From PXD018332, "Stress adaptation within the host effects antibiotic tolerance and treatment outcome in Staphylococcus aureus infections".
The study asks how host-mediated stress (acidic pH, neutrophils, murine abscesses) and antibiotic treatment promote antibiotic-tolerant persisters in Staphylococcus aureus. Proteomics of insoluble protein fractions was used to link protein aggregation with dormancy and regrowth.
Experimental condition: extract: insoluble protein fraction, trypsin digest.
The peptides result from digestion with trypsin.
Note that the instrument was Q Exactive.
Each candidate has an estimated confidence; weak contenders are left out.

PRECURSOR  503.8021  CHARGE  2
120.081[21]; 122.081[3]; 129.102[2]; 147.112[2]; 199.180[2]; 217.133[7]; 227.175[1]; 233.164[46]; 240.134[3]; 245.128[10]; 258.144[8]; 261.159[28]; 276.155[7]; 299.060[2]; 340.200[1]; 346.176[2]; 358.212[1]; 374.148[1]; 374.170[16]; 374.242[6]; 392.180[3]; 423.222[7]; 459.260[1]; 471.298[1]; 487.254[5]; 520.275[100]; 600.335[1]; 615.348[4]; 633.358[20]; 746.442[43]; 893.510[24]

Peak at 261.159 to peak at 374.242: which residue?
With a residue mass of 113.084, leucine or isoleucine (L/I) matches the gap of 113.083.

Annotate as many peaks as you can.
y1 +K at 147.112, y2 +E at 276.155, y3 +F at 423.222, y4 +P at 520.275, y5 +L at 633.358, y6 +L at 746.442, y7 +F at 893.510, b2 +IF at 261.159, b3 +L at 374.242, y1-18 at 129.102, y2-18 at 258.144, y5-18 at 615.348, a2 at 233.164, internal LL-28 at 199.180, internal PF-28 at 217.133, internal LL at 227.175, internal PF at 245.128, internal LPF at 358.212, internal PFE at 374.170, internal FLLP at 471.298, internal LPFE at 487.254, imm(F) at 120.081

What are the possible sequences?
IFLLPFEK
Confidence: 99%
Runners-up: n/a

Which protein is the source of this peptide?
Multidrug ABC transporter ATP-binding protein (TMSFP482_17330, A0A5S9EVK9), residues 86 to 93 (not unique: other genes encoding it, 19).

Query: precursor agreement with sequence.
Taking 503.8022 as the calculated m/z, the error equals -0.3 ppm.